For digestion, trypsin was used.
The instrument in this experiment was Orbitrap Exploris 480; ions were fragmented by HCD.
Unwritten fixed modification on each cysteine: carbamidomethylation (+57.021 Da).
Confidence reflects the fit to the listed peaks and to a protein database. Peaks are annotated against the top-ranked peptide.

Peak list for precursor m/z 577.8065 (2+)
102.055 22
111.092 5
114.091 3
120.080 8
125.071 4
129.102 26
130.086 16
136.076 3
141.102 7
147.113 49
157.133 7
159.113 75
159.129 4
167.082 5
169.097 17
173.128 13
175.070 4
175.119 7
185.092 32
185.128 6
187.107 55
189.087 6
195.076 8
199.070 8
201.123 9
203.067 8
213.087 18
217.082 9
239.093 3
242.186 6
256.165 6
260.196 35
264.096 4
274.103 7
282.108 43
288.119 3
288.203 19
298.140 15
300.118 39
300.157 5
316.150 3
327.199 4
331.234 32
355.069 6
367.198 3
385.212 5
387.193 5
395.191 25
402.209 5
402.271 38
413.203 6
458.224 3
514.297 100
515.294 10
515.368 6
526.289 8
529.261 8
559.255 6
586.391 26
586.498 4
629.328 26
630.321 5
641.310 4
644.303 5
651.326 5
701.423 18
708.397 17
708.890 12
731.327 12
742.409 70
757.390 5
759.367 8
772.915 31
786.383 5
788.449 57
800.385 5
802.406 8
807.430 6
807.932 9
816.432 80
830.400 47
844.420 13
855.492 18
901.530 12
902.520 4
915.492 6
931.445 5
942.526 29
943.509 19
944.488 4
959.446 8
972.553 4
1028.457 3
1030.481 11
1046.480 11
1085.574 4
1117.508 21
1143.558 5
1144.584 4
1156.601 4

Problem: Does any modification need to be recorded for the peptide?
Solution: None.

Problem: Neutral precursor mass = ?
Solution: In daltons, 1153.598, from (m/z − 1.00728) × 2.

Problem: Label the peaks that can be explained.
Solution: y1 +R (175.12) | y2 +I (288.20) | y4 +PE (514.30) | y5 +D (629.33) | y6 +L (742.41) | y7 +I (855.49) | y8 +S (942.53) | b2 +DP (213.09) | b3 +S (300.12) | b4 +I (413.20) | b5 +L (526.29) | b6 +D (641.31) | b2-H2O (195.08) | b3-H2O (282.11) | b4-H2O (395.19) | a2 (185.09) | immonium E (102.06)

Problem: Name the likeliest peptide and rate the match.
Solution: DPSILDPEIR
Confidence: 99%
Likely also present: VSEADRTAISDAIAALK (3+, m/z 577.65): y1 (147.11) | b2 (187.11) | y2 (260.20) | b3 (316.15) | y3 (331.23) | y4 (402.27) | y6 (586.39) | y7 (701.42) | b7 (759.37) | y8 (788.45) | b8 (830.40) | y9 (901.53)